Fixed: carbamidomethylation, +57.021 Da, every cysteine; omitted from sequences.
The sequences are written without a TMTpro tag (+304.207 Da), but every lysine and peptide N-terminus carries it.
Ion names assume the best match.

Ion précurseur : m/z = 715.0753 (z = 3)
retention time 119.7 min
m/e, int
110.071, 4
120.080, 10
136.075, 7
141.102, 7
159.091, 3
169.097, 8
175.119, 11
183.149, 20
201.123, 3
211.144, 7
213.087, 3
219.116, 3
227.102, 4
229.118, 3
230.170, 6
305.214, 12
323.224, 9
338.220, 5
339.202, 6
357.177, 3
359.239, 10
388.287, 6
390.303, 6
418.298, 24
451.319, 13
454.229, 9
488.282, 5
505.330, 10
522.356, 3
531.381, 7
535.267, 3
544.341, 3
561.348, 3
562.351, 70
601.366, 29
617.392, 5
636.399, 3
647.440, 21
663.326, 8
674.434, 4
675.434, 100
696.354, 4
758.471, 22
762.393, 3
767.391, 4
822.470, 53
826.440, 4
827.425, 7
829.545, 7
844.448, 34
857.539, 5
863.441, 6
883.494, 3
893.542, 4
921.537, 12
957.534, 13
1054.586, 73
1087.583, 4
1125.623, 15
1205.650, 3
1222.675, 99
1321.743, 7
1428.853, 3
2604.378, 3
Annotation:
- 141.102: internal-PA-CO
- 169.097: internal-PA
- 175.119: y1+
- 183.149: internal-PI-CO
- 201.123: internal-DL-CO
- 211.144: internal-PI
- 229.118: internal-DL
- 305.214: whole tag
- 339.202: internal-PIQ
- 357.177: internal-IQD
- 359.239: y3+
- 390.303: a1+
- 418.298: b1+
- 454.229: internal-PIQD
- 488.282: y4+
- 505.330: b2+
- 544.341: b3-H2O+
- 562.351: b3+
- 601.366: y5+
- 647.440: a4+
- 675.434: b4+
- 696.354: internal-PIQDLE
- 758.471: b5-CH4SO+
- 822.470: b5+
- 826.440: y7-H2O+
- 827.425: y7-NH3+
- 844.448: y7+
- 857.539: b6-CH4SO+
- 893.542: a6+
- 921.537: b6+
- 957.534: y8+
- 1054.586: y9+
- 1125.623: y10+
- 1205.650: y11-NH3+
- 1222.675: y11+
- 1321.743: y12+
Likeliest peptide: LSGIM(+15.99)VPAPIQDLEALR
P(correct): 99%
Chemical formula: C89[13C]7H164N22[15N]2O28S | Mass error: -0.1 ppm | Cleavages seen: 14 of 16 | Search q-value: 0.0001 | Source protein: Ataxin-10 (Atxn10, P28658)

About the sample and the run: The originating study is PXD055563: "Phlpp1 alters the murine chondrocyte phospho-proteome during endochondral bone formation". Organism of origin: Mus musculus. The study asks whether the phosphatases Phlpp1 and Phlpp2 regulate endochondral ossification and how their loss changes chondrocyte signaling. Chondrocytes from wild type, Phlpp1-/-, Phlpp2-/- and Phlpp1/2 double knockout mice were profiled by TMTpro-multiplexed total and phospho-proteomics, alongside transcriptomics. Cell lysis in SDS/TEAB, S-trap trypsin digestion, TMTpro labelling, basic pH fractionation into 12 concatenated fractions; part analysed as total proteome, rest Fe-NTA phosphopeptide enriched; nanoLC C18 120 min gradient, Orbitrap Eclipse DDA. Sample conditions: material: chondrocytes; extract: total protein (unenriched); fraction: 10. Enzyme: trypsin.